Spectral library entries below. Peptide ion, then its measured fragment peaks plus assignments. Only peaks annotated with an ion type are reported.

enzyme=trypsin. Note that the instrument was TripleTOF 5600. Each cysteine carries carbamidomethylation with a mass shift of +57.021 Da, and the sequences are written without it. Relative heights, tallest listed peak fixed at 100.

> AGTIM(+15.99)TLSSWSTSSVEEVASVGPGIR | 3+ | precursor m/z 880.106
259.093	3	internal-EE
442.277	46	y4
482.271	6	y5-NH3
490.224	4	b5
499.300	100	y5
598.371	23	y6
685.402	52	y7
704.360	13	b7
756.439	54	y8
791.386	4	b8
855.507	20	y9
984.541	19	y10
1095.572	3	y11-H2O
1113.599	28	y11
1133.533	4	b11-H2O
1151.548	6	b11
1212.657	6	y12
1252.585	7	b12
1408.635	6	b14-H2O
1507.704	12	b15-H2O
1654.772	6	b16
1783.809	12	b17
1882.866	12	b18
1953.916	11	b19
2122.009	20	b21-H2O
2197.047	9	b22
2638.319	22	precursor
ID confidence: 99%

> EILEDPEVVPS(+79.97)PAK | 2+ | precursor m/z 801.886
215.137	18	a2
243.134	18	b2
315.201	4	y3
326.168	5	internal-PEV
338.207	10	b3-H2O
356.214	6	b3
358.162	12	internal-LED
425.238	4	internal-PEVV
481.277	33	y5-H3PO4
485.261	5	b4
579.254	38	y5
580.342	4	y6-H3PO4
600.286	7	b5
678.318	19	y6
777.380	5	y7
808.367	3	b7-H2O
905.511	10	y9-H3PO4
907.439	4	b8-H2O
925.460	8	b8
1003.487	44	y9
1006.503	5	b9-H2O
1020.536	4	y10-H3PO4
1024.518	11	b9
1118.515	20	y10
1229.543	7	y11-H2O
1247.576	4	y11
1360.658	9	y12
1602.775	100	precursor
ID confidence: 99%

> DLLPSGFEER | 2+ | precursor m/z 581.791
175.119	3	y1
201.120	12	a2
229.117	33	b2
304.157	5	y2
411.194	16	y7^2
619.290	3	y5-H2O
724.324	21	y6
803.355	5	y7-H2O
804.346	3	y7-NH3
821.383	100	y7
934.453	5	y8
ID confidence: 99%

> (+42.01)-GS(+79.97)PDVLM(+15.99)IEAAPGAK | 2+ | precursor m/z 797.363
372.223	100	y4
381.142	63	b4-H3PO4
443.260	38	y5
480.213	19	b5-H3PO4
578.181	27	b5
643.340	19	y7
740.330	25	b7-H3PO4
748.374	22	precursor-H3PO4^2
756.435	25	y8
903.452	38	y9
951.377	32	b8
1016.546	76	y10
ID confidence: 99%

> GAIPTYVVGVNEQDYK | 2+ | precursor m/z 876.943
242.152	4	b3
310.178	3	y2
344.159	6	internal-PTY-H2O
362.172	10	internal-PTY
425.204	4	y3
553.264	3	y4
585.308	3	b6-H2O
603.318	8	b6
617.330	3	internal-PTYVVG
682.306	3	y5
702.379	6	b7
796.345	12	y6
801.448	13	b8
812.912	5	y14^2
858.467	3	b9
895.410	6	y7
952.439	54	y8
957.549	4	b10
1051.501	42	y9
1150.576	22	y10
1313.640	8	y11
1414.699	5	y12
1511.737	89	y13
1752.882	100	precursor
ID confidence: 99%